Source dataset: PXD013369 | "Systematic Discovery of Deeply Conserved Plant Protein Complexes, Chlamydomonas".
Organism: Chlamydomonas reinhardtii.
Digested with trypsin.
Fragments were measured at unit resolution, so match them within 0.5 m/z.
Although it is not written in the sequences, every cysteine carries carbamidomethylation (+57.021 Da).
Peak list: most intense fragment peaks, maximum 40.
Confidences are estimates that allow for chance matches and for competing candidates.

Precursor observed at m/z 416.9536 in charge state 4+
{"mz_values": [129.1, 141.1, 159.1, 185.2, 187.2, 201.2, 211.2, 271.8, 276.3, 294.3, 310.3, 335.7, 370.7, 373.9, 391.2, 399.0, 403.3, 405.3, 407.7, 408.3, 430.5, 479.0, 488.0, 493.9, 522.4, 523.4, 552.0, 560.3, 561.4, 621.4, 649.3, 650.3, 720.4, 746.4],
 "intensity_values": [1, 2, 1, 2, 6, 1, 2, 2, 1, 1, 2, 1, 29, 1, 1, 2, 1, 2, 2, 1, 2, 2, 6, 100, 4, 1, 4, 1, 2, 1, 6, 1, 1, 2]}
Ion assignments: none
Putative IDs: unidentified
Observed mass: 1663.785 Da